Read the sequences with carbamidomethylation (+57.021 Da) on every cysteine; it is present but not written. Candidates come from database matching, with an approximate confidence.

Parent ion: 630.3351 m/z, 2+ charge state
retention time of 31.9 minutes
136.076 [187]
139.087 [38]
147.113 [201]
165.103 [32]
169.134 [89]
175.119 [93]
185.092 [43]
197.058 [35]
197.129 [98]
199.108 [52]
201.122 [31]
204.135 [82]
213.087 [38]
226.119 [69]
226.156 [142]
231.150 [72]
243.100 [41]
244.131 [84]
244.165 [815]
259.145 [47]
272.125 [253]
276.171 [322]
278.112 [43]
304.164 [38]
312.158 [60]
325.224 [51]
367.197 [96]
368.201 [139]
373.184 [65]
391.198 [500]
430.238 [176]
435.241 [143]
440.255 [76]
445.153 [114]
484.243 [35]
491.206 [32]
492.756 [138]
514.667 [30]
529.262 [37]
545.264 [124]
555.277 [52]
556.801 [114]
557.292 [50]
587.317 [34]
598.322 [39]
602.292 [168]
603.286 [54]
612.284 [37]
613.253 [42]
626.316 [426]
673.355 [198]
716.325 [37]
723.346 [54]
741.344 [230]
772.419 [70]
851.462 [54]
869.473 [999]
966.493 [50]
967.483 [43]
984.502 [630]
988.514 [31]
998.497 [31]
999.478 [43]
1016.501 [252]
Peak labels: 147.113 (y1+), 244.165 (y2+), 430.238 (y4+), 545.264 (y5+), 673.355 (y6+), 772.419 (y7+), 869.473 (y8+), 435.241 (y8++), 984.502 (y9+), 492.756 (y9++), 556.801 (y10++), 276.171 (b2+), 391.198 (b3+), 587.317 (b5+), 1016.501 (b9+), 557.292 (b10++), 226.156 (y2-H2O+), 851.462 (y8-H2O+), 966.493 (y9-H2O+), 967.483 (y9-NH3+), 484.243 (y9-NH3++), 259.145 (b2-NH3+), 373.184 (b3-H2O+), 998.497 (b9-H2O+), 999.478 (b9-NH3+), 988.514 (a9+), 169.134 (internal-PV-CO), 185.092 (internal-DP-CO), 197.129 (internal-PV), 213.087 (internal-DP), 244.131 (internal-KD), 312.158 (internal-DPV), 325.224 (internal-PVK), 626.316 (internal-PVKDGE)
Call: FKDPVKDGEPK
Assignment confidence: confident
Monoisotopic mass: 1258.6558 Da | Matched intensity: 73% | Bond coverage: 9 of 10 | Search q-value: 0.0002

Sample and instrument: Sample source (organism): Bombyx mori. Experimental condition: material: whole animal; time: egg, freshly laid (white); stage: egg. Digested with trypsin. Spectra were recorded on Orbitrap Exploris 480 using HCD fragmentation.